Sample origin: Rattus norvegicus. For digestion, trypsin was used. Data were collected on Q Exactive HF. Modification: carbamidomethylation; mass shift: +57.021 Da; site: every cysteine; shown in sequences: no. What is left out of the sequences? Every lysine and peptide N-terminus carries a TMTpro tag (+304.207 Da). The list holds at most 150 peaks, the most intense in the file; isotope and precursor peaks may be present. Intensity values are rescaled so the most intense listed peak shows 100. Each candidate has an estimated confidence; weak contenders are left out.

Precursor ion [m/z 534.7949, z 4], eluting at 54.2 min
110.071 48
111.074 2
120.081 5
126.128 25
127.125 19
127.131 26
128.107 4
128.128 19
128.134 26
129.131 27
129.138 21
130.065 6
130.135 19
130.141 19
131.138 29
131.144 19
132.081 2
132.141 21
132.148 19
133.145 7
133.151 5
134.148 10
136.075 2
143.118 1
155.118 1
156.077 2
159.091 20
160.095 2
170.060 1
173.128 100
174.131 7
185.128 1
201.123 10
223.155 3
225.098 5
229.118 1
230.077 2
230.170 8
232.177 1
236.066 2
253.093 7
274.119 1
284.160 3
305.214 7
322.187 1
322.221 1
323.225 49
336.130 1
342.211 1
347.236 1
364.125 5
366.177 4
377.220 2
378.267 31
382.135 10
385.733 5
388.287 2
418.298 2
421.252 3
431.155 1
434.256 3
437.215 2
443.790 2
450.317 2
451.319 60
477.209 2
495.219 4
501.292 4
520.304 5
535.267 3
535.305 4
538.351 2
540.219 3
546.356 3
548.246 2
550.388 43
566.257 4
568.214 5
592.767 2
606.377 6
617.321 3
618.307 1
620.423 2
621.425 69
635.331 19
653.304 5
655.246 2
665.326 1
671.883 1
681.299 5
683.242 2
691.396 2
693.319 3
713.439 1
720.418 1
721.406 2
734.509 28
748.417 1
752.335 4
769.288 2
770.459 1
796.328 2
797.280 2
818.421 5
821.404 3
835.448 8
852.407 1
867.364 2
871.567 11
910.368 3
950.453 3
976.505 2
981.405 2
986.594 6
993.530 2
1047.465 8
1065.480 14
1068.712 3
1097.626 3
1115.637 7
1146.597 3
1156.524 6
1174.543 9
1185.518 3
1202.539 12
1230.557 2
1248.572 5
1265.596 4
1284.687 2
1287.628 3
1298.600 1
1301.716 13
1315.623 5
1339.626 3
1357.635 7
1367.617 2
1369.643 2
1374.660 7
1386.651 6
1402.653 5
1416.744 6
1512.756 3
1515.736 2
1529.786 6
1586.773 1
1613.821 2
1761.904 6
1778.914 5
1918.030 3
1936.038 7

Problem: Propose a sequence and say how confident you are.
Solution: SLTNDWEDHLAVK
Posterior probability: 98%

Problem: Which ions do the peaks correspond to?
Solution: 621.425 -> y3+, 451.319 -> y1+, 110.071 -> imm H, 550.388 -> y2+, 131.138 -> reporter, 734.509 -> y4+, 129.131 -> reporter, 127.131 -> reporter, 128.134 -> reporter, 126.128 -> reporter, 132.141 -> reporter, 129.138 -> reporter, 159.091 -> imm W, 130.141 -> reporter, 128.128 -> reporter, 131.144 -> reporter, 132.148 -> reporter, 127.125 -> reporter, 130.135 -> reporter, 1301.716 -> y8+, 871.567 -> y5+, 134.148 -> reporter, 382.135 -> internal EDH, 835.448 -> b5+, 253.093 -> internal DH, 1115.637 -> y7+, 305.214 -> intact tag, 1374.660 -> a9+, 133.145 -> reporter, 606.377 -> b3+, 986.594 -> y6+, 1416.744 -> y9+, 364.125 -> internal EDH-H2O, 133.151 -> reporter, 225.098 -> internal DH-CO, 1402.653 -> b9+, 568.214 -> internal WEDH, 1248.572 -> b8-NH3+, 818.421 -> b5-NH3+, 1265.596 -> b8+, 366.177 -> internal DHL, 495.219 -> internal EDHL, 1097.626 -> y7-H2O+, 693.319 -> b9-NH3++, 421.252 -> internal HLAV, 437.215 -> internal DHLA, 111.074 -> imm H iso1, 160.095 -> imm W iso1, 1515.736 -> b10+, 1284.687 -> y8-NH3+, 230.077 -> internal ND, 1613.821 -> y11-H2O+, 720.418 -> b4+, 431.155 -> internal DWE, 185.128 -> internal LA, 1586.773 -> b11+, 322.187 -> internal HLA

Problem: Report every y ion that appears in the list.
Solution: y1, y2, y3, y4, y5, y6, y7, y8 and y9.

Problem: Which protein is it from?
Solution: Heat shock protein HSP 90-beta (Hsp90ab1, P34058), residues 307 to 319 (shared; other genes: 1).